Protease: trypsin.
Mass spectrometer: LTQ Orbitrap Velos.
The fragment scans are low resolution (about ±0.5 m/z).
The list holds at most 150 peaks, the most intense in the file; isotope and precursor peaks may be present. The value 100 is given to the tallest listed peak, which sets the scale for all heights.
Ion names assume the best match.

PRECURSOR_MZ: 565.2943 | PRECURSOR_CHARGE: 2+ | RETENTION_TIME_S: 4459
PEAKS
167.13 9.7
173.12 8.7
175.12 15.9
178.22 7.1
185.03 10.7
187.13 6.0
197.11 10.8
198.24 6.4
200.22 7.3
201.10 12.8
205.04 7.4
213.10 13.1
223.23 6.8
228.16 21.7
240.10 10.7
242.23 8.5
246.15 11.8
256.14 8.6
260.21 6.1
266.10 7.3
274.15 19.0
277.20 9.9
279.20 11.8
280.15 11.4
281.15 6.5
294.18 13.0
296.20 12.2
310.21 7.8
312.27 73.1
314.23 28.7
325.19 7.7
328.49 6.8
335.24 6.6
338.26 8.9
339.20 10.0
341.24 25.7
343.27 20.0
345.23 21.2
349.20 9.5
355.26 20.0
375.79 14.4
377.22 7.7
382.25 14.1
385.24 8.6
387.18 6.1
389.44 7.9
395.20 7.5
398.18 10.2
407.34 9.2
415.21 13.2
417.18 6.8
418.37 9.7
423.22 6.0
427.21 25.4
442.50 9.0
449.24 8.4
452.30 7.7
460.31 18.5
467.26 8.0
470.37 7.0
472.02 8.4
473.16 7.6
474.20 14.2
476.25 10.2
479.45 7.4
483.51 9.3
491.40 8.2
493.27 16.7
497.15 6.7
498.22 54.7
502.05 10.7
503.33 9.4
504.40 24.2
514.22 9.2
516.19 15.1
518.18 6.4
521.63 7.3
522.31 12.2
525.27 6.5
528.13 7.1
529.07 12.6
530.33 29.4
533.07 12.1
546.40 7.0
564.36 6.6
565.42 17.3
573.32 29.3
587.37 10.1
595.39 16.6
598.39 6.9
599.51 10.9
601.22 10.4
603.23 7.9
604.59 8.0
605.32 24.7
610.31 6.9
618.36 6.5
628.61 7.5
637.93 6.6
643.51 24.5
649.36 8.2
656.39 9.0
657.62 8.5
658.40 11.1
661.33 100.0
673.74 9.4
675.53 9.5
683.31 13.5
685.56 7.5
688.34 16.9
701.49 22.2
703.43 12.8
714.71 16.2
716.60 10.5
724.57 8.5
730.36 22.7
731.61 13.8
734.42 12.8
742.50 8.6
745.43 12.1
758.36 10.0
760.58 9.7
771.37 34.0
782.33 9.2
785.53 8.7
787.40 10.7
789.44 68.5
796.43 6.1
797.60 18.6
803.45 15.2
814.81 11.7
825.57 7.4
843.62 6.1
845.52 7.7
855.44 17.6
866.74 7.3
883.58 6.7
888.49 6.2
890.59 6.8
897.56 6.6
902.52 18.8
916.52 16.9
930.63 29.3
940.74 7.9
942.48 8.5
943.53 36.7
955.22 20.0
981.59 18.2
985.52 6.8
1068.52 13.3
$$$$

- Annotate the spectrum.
  175.12 = y1; 200.22 = a3; 228.16 = b3; 294.18 = y2-H2O; 312.27 = y2; 341.24 = b4; 395.20 = y6^2; 427.21 = y3; 452.30 = b5-NH3; 498.22 = y4; 661.33 = y5; 703.43 = b7; 771.37 = y6-H2O; 789.44 = y6; 902.52 = y7

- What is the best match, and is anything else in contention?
  GGLLQYADHR
P(correct): 99%

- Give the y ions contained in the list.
  y1, y2, y3, y4, y5, y6 and y7.

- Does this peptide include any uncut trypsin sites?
  No missed sites.

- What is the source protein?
  3-hydroxyacyl-CoA dehydrogenase, NAD binding domain family protein (CGC21_32090, A0A3Q8IH31), residues 660 to 669 (shared; other genes: 1).

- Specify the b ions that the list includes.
  b3, b4 and b7.